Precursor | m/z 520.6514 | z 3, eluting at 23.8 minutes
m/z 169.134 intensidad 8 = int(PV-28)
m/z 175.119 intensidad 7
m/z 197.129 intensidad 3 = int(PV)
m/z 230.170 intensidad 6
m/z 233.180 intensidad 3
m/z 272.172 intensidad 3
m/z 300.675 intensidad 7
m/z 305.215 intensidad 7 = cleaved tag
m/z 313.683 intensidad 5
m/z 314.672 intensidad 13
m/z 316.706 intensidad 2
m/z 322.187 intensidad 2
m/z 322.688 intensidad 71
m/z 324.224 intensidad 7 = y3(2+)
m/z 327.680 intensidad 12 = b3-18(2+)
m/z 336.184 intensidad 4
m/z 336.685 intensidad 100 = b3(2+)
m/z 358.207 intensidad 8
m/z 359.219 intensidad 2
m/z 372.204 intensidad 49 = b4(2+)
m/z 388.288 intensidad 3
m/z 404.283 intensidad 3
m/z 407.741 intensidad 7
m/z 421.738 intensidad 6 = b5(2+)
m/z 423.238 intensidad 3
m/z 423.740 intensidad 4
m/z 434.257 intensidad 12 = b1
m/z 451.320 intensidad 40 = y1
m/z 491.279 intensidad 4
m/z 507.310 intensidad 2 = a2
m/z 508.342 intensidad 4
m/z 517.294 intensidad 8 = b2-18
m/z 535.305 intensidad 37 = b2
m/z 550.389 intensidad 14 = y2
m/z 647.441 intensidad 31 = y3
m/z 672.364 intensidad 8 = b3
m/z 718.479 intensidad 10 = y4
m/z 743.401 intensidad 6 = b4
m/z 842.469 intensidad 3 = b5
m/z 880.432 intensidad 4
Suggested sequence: (tmtpro)-ETHAVAPVK(tmtpro) - almost certain, 99%
Modified residues: a TMTpro tag on the N-terminus and a TMTpro tag on K9
Calculated mass: 1558.9328 Da
Mass error: -0.3 ppm
Backbone bonds with an ion: 8 of 8
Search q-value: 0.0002
Protein: Hexokinase-2 (Hk2, P27881)
Measured neutral mass: 1558.932 Da
Residues the ladder does not order: none

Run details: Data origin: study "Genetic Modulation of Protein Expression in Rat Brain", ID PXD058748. organism=Rattus norvegicus. Sample details: material: whole brain. For digestion, trypsin was used. Fragmentation by HCD; spectra measured on Orbitrap Fusion.